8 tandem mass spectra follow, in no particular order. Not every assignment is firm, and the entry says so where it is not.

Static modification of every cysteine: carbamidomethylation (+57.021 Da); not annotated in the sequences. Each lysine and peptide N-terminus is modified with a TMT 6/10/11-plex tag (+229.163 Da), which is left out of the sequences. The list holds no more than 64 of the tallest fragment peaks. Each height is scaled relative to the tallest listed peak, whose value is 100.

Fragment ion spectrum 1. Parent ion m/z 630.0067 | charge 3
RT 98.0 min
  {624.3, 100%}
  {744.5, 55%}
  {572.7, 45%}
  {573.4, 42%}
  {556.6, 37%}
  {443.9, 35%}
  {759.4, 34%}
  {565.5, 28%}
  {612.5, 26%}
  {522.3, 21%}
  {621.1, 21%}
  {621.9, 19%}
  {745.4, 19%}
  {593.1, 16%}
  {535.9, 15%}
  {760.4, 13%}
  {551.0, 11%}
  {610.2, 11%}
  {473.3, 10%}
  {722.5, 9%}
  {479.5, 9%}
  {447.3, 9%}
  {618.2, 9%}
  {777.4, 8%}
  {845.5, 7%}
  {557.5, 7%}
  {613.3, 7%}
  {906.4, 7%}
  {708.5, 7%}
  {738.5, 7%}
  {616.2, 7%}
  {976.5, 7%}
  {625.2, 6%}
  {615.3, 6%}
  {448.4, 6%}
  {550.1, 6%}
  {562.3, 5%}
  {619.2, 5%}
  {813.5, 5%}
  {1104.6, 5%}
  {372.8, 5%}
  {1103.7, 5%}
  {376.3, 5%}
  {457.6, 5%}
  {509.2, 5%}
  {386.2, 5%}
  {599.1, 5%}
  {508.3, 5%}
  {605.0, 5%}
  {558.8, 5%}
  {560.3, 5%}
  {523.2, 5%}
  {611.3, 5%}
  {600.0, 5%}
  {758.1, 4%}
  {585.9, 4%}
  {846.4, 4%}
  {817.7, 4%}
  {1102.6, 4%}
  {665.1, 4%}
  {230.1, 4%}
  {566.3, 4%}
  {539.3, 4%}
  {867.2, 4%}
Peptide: MSPVDFHTPSSPK - 99%
Ions assigned: y1 376.3 | y2 473.3 | y3 560.3 | y5 744.5 | y6 845.5 | y8²⁺ 565.5 | b5 759.4 | b6 906.4 | b7²⁺ 522.3 | b8²⁺ 572.7 | b9²⁺ 621.1 | b11²⁺ 708.5 | y8-H2O²⁺ 556.6 | b9-H2O²⁺ 612.5 | precursor-H2O³⁺ 624.3 | y5 iso1 745.4 | b5 iso1 760.4 | y6 iso1 846.4

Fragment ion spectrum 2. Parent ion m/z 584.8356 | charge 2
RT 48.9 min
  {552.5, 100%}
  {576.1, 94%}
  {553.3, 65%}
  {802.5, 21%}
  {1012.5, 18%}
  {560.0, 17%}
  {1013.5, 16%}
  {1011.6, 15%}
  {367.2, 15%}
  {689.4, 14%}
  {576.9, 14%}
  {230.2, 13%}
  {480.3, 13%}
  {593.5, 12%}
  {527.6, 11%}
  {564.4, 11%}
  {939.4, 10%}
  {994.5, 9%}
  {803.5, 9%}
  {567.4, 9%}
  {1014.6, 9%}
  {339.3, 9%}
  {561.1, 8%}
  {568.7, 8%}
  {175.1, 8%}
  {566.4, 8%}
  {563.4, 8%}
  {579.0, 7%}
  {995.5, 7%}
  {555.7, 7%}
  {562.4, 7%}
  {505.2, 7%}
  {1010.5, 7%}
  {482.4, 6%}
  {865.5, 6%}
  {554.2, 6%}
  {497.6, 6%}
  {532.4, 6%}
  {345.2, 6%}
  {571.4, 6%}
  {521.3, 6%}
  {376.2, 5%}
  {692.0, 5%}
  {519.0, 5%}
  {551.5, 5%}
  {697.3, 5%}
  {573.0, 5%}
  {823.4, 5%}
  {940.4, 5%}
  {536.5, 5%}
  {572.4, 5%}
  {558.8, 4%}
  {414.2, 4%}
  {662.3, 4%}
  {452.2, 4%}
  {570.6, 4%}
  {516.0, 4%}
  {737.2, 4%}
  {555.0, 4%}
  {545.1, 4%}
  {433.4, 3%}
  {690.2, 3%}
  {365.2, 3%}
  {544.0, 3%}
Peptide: HLLSGQER - 99%
Ions assigned: y1 175.1 | y6 689.4 | y6²⁺ 345.2 | y7 802.5 | b1 367.2 | b2 480.3 | b3 593.5 | b6 865.5 | b7 994.5 | y3-H2O 414.2 | b4-H2O 662.3 | a1 339.3 | a2 452.2 | y7 iso1 803.5 | b7 iso1 995.5

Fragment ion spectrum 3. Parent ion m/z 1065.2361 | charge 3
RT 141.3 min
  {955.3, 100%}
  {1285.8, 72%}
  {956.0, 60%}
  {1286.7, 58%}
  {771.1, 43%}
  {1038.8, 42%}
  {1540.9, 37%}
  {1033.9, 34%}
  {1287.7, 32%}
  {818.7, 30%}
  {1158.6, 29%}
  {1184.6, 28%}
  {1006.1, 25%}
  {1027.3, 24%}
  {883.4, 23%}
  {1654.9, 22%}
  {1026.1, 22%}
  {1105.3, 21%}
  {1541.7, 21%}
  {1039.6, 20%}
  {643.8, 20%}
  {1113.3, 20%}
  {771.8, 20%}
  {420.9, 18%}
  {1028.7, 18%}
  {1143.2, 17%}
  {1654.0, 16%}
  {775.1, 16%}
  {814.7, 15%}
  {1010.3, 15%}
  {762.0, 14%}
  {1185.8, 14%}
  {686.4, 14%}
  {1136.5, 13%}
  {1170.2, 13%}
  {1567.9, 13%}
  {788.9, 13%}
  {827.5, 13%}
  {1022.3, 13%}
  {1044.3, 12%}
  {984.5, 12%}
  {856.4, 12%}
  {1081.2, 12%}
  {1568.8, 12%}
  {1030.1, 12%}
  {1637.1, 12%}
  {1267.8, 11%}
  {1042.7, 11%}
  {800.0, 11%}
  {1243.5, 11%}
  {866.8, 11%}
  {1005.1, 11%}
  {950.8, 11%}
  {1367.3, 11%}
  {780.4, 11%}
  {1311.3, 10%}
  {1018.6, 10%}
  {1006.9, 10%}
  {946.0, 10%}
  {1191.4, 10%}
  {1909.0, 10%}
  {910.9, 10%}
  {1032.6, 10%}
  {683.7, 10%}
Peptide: ALEEALSIQTPPSSPPTAFGSPEGAGALLR - 60%
Ions assigned: y9 883.4 | y11 1027.3 | y16 1540.9 | y16²⁺ 771.1 | y17²⁺ 814.7 | y20 1909.0 | y20²⁺ 955.3 | b6 856.4 | b9 1184.6 | b10 1285.8 | b14 1654.0 | y16-H2O²⁺ 762.0 | y20-H2O²⁺ 946.0 | b10-H2O 1267.8 | a8 1028.7 | b9 iso1 1185.8 | b10 iso1 1286.7 | y16 iso1 1541.7

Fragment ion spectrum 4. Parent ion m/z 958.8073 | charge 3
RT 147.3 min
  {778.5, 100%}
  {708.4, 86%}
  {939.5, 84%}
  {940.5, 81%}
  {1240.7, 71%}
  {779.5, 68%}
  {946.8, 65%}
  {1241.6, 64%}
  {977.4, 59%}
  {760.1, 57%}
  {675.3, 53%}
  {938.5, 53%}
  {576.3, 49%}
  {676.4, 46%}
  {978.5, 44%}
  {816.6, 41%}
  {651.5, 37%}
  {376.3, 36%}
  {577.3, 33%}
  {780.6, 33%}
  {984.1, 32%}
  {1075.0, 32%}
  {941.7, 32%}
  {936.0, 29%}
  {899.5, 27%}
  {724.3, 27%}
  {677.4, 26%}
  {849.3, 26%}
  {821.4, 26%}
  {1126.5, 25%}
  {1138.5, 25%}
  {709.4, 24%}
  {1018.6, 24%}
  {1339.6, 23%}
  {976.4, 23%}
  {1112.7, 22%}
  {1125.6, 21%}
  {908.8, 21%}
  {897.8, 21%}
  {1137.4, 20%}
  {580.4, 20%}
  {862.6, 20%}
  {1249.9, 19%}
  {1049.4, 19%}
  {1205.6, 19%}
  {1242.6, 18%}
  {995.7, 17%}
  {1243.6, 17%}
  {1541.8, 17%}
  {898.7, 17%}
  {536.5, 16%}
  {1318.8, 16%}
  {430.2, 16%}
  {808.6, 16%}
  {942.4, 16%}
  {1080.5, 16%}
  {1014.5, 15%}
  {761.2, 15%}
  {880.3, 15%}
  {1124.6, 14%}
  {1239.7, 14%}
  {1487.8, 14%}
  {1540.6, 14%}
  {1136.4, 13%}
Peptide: NLQTCMEVLEALYDGSLGDCK - 99%
Ions assigned: y1 376.3 | y2 536.5 | y3 651.5 | y4 708.4 | y5 821.4 | y8 1080.5 | b6 977.4 | b8 1205.6 | b9 1318.8 | b10²⁺ 724.3 | b11²⁺ 760.1 | b12²⁺ 816.6 | b15²⁺ 984.1 | b18²⁺ 1112.7 | y10-NH3 1339.6 | b14-H2O²⁺ 946.8 | b16-H2O²⁺ 1018.6 | b17-H2O²⁺ 1075.0 | y4 iso1 709.4 | b6 iso1 978.5

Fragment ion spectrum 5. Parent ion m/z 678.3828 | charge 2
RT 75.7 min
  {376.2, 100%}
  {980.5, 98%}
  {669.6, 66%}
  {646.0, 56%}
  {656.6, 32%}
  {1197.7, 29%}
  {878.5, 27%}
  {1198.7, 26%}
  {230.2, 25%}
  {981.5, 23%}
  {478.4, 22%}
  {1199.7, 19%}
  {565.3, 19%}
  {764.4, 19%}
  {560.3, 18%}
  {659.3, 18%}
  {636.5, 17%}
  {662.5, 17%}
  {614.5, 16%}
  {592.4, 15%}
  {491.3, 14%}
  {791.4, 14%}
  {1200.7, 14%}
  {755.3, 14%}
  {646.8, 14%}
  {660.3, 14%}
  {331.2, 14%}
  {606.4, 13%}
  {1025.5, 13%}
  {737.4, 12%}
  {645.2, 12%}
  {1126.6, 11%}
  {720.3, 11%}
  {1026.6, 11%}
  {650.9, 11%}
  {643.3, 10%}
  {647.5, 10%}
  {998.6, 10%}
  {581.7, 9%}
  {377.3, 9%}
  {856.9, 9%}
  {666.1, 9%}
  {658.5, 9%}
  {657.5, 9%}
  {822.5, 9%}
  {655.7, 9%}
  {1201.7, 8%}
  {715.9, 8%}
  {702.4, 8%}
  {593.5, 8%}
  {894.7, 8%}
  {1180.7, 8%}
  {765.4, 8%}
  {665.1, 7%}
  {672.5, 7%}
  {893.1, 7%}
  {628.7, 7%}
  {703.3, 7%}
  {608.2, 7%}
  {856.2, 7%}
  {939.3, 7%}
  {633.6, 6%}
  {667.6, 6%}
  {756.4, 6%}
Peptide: TFSAQTDK - 99%
Ions assigned: y1 376.2 | y2 491.3 | y3 592.4 | y4 720.3 | y5 791.4 | y6 878.5 | y7 1025.5 | b1 331.2 | b2 478.4 | b3 565.3 | b4 636.5 | b5 764.4 | b7 980.5 | y4-H2O 702.4 | a4 608.2 | precursor-H2O²⁺ 669.6 | y1 iso1 377.3 | b5 iso1 765.4 | b7 iso1 981.5

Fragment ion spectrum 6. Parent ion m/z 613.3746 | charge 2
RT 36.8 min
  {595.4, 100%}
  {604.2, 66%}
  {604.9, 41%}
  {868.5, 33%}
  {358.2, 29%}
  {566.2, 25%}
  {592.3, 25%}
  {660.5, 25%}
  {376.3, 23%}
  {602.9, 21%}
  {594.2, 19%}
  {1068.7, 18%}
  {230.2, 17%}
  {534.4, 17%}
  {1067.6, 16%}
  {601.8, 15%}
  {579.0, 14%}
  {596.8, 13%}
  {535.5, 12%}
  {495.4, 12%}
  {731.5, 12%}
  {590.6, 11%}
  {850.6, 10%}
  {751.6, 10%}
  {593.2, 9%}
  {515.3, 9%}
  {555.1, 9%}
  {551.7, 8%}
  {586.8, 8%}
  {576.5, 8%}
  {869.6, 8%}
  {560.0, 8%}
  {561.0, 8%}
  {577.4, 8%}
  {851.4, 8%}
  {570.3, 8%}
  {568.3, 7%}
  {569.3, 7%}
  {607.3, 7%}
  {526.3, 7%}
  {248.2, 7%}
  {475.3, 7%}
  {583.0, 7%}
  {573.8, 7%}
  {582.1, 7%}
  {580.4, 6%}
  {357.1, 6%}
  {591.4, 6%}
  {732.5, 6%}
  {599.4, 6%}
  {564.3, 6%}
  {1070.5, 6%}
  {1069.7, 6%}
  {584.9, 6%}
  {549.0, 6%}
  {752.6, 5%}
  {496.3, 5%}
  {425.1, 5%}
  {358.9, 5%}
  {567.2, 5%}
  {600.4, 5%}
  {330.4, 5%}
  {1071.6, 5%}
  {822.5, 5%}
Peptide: QHAGQVK - 90%
Ions assigned: y1 376.3 | y2 475.3 | y4 660.5 | y5 731.5 | y6 868.5 | b1 358.2 | b2 495.4 | b3 566.2 | b6 850.6 | a1 330.4 | a4 595.4 | precursor-H2O²⁺ 604.2 | b2 iso1 496.3 | b3 iso1 567.2 | y5 iso1 732.5 | y6 iso1 869.6

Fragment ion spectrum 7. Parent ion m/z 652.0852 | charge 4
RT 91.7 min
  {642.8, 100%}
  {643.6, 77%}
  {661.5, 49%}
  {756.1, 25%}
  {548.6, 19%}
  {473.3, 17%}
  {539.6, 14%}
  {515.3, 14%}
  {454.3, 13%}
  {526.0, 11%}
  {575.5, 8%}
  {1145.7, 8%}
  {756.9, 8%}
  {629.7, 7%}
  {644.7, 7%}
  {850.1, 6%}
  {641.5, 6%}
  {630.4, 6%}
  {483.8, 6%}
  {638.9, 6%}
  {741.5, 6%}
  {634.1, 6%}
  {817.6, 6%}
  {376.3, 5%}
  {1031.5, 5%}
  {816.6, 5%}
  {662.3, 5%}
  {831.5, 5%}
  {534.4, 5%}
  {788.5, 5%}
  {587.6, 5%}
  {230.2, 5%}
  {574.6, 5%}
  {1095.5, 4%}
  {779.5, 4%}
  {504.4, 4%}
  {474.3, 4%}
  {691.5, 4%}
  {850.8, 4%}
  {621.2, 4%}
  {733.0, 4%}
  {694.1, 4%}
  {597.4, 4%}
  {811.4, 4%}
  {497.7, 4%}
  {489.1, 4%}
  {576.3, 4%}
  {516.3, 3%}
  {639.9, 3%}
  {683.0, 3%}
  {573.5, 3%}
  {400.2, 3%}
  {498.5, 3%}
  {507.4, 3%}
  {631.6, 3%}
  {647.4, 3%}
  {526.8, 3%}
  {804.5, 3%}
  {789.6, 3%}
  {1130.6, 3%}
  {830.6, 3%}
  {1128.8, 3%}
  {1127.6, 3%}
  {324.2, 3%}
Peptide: RNFMESTPEPRPNEWEK - 99%
Ions assigned: y1 376.3 | y3 691.5 | y6 1031.5 | y8²⁺ 642.8 | y10²⁺ 756.1 | y12²⁺ 850.1 | b3 647.4 | b5²⁺ 454.3 | b7 1095.5 | b7²⁺ 548.6 | b9²⁺ 661.5 | b11³⁺ 526.0

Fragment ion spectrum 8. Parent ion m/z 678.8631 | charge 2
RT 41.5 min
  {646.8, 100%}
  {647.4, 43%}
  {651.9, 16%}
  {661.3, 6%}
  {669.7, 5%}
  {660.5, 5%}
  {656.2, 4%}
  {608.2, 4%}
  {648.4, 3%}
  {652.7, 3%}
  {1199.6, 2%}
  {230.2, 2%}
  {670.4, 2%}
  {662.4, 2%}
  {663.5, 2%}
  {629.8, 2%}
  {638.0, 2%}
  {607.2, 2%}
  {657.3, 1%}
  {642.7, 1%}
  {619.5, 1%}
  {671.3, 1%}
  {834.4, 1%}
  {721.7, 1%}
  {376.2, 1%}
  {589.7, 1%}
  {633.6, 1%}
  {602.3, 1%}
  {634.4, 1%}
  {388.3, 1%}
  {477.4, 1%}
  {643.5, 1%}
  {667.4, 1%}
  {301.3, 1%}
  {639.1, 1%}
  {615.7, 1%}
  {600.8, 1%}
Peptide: ASGSSAGSM[Oxidation]K - 90%
Ions assigned: precursor-H2O²⁺ 669.7

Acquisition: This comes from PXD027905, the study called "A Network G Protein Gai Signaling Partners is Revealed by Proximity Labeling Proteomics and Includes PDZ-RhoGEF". Organism: Homo sapiens. The study used BioID2 proximity labeling in intact cells to find proteins that selectively interact with the GTP-bound (active) form of Gαi1. Biotinylated proteins from cells expressing BioID2-tagged Gαi1 constructs, including a constitutively active mutant, were compared by TMT 10-plex quantitative proteomics. All conditions are multiplexed in one pooled, fractionated sample. Digestion enzyme: trypsin. The spectra come from Orbitrap Fusion, and fragmentation was by CID. MS2 resolution: low (0.5 m/z tolerance).